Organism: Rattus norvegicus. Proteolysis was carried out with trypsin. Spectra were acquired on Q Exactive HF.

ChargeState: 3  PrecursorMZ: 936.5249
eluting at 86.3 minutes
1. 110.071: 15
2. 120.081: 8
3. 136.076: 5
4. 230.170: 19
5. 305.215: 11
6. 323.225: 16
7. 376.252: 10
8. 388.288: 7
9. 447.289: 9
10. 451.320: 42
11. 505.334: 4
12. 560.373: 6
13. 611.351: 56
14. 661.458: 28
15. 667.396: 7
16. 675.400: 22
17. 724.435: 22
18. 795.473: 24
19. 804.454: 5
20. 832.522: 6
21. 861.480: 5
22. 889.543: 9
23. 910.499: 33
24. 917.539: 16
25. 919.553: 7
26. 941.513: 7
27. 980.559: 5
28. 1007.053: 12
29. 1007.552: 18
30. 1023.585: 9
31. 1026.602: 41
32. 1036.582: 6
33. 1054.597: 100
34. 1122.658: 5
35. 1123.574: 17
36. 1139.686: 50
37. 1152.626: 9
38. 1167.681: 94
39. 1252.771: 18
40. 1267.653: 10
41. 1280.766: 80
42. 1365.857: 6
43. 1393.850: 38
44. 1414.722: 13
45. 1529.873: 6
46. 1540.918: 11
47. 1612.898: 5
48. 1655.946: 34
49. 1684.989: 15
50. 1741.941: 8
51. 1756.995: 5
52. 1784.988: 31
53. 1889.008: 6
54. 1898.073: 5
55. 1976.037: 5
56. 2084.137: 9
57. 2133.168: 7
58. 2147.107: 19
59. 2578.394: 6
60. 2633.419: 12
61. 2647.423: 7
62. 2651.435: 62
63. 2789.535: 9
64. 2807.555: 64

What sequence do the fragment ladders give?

Precursor record: m/z 936.5249 | charge 3+ | neutral mass 2806.553 Da.

The y ions, taken from the C-terminus, build up from water plus a proton (19.018):
y1 451.320: +432.302 = K(+304.21)
y2 611.351: +160.031 = C(+57.02)
y3 724.435: +113.084 = L/I
y4 795.473: +71.038 = A
y5 910.499: +115.026 = D
y6 1023.585: +113.086 = L/I
y7 1152.626: +129.041 = E
y8 1267.653: +115.027 = D
y9 1414.722: +147.069 = F
Remaining mass between the last y ion and MH+: 1392.84 = a gap, left open

b series read N-terminus first; origin at a proton (1.007):
b? 804.454: +803.447 = a gap, left open
b? 917.539: +113.085 = L/I
b? 1054.597: +137.058 = H
b? 1167.681: +113.084 = L/I
b? 1280.766: +113.085 = L/I
b? 1393.850: +113.084 = L/I
b? 1540.918: +147.068 = F
b? 1655.946: +115.028 = D
b? 1784.988: +129.042 = E
b? 1898.073: +113.085 = L/I
b? 2084.137: +186.064 = a gap consistent with W, or A + D, or E + G
Remaining mass between the last b ion and MH+ - H2O: 705.41 = a gap, left open

The steps fix [803.447 Da]LHLLLFDELDALC(cam)K(tmtpro), where a mass stands for residues that they leave open. L = Leu or Ile.

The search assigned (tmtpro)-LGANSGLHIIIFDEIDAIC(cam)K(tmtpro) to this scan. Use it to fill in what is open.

- (tmtpro)-LGANSG: calculated 803.446, observed 803.447
Total: 2806.555 Da calculated, 2806.553 Da from the precursor.

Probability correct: 99%
Ions assigned: imm. H at 110.071 | imm. F at 120.081 | whole tag at 305.215 | y1 at 451.320 | y2 at 611.351 | y3 at 724.435 | y4 at 795.473 | b6 at 804.454 | a7 at 889.543 | y5 at 910.499 | b7 at 917.539 | b16 2+ at 1007.053 | b16 2+ isotope at 1007.552 | y6 at 1023.585 | a8 at 1026.602 | b8-H2O at 1036.582 | b8 at 1054.597 | a9 at 1139.686 | y7 at 1152.626 | b9 at 1167.681 | a10 at 1252.771 | y8 at 1267.653 | b10 at 1280.766 | a11 at 1365.857 | b11 at 1393.850 | y9 at 1414.722 | b12 at 1540.918 | b13 at 1655.946 | a14 at 1756.995 | b14 at 1784.988 | b15 at 1898.073 | b17 at 2084.137 | precursor at 2807.555